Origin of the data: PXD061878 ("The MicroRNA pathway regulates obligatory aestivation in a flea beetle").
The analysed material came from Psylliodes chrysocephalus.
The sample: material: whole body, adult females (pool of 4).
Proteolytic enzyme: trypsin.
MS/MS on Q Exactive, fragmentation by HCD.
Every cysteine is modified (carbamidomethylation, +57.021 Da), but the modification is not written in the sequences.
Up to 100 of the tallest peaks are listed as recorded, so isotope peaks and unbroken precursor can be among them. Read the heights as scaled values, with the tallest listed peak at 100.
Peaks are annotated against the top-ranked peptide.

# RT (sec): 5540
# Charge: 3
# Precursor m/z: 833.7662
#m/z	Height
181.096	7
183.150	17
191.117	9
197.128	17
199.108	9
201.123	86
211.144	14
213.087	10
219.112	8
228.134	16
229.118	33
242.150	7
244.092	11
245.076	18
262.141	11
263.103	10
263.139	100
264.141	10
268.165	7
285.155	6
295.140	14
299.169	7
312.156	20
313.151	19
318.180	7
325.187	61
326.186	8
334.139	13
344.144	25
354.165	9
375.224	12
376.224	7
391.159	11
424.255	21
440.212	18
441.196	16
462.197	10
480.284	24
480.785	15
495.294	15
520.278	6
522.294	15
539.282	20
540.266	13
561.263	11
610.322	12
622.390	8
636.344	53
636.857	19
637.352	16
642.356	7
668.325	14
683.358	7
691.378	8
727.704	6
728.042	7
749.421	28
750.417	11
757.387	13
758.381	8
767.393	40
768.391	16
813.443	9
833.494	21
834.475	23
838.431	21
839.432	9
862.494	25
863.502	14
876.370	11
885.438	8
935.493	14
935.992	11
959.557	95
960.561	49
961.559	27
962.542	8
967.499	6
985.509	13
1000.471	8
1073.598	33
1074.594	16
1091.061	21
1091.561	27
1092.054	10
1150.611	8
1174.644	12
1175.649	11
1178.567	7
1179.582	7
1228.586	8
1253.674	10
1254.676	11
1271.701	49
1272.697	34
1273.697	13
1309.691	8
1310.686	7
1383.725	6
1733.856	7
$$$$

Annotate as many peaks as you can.
y_2 262.141, y_3 375.224, y_4 522.294, y_5 636.344, y_6 749.421, y_7 862.494, y_8 959.557, y_8^2 480.284, y_9 1073.598, y_10 1174.644, y_11 1271.701, b_2 229.118, b_3 344.144, b_4 441.196, b_5 540.266, b_6 668.325, b_7 767.393, b_8 838.431, b_9 985.509, b_11 1228.586, y_11-18 1253.674, y_11-17 1254.676, y_12-18^2 691.378, b_9-18 967.499, b_16-17 1733.856, a_2 201.123, int PT-18 181.096, int PL-28 183.150, int AF-28 191.117, int PV 197.128, int PT 199.108, int PL 211.144, int DP 213.087, int AF 219.112, int VQ 228.134, int DQ 244.092, int FD 263.103, int PTN-18 295.140, int QVA 299.169, int DPV 312.156, int PTN 313.151, int VAF 318.180, int PVQ 325.187, int AFD 334.139, int FDQ 391.159, int PVQV 424.255, int DPVQ 440.212, int AFDQ 462.197, int PVQVA 495.294, y_8^2+i 480.785, y_5+i 637.352, b_7+i 768.391, b_8+i 839.432, y_7+i 863.502, y_8+i 960.561, y_8+2i 961.559, y_9+i 1074.594, y_10+i 1175.649, y_11+i 1272.697, y_11+2i 1273.697

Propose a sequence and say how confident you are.
DIDPVQVAFDQPTNPLLNFLDK - 99%

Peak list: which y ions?
y2, y3, y4, y5, y6, y7, y8, y9, y10 and y11.